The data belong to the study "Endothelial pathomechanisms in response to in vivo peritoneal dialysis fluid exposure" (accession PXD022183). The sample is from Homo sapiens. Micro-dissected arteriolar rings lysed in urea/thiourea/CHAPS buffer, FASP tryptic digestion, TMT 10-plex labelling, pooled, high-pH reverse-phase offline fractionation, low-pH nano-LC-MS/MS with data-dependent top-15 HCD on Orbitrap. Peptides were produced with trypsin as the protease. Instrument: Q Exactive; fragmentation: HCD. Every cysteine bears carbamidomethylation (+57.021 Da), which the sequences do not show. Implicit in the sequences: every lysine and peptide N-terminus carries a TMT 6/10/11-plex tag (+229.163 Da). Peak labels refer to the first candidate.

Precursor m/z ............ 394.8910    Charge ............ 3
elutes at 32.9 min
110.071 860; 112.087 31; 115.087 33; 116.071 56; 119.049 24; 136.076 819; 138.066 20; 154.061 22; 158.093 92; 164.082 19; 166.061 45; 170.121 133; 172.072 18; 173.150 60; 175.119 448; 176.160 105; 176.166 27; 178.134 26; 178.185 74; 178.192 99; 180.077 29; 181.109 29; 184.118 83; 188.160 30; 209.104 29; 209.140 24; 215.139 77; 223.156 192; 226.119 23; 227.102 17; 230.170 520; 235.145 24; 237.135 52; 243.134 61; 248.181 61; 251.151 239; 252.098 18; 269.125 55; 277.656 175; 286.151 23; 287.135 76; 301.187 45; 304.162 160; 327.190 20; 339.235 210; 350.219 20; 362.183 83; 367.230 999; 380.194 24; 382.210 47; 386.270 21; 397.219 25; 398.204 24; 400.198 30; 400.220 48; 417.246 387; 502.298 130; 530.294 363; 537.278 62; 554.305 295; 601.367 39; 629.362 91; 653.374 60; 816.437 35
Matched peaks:
175.119  y1 +R
304.162  y2 +E
417.246  y3 +L
554.305  y4 +H
277.656  y4 2+
653.374  y5 +V
327.190  y5 2+
816.437  y6 +Y
367.230  b1 +H
184.118  b1 2+
530.294  b2 +Y
629.362  b3 +V
158.093  y1-NH3
286.151  y2-H2O
287.135  y2-NH3
400.220  y3-NH3
537.278  y4-NH3
339.235  a1
502.298  a2
601.367  a3
209.140  internal VH-CO
215.139  internal LE-CO
223.156  internal HL-CO
237.135  internal VH
243.134  internal LE
251.151  internal HL
350.219  internal VHL
362.183  internal HLE-H2O
380.194  internal HLE
400.198  internal YVH
110.071  immonium H
112.087  immonium R-NH3
136.076  immonium Y
230.170  tag ion
Top candidate: HYVHLER (near certain)
Molecular formula: C51[13C]4H84N15[15N]O13
Monoisotopic mass: 1181.6508 Da
Bonds covered: 6 of 6
Source protein: Glycogen debranching enzyme (AGL, P35573)
Location: 1488-1494
Species: Homo sapiens
Residues the ladder does not order: none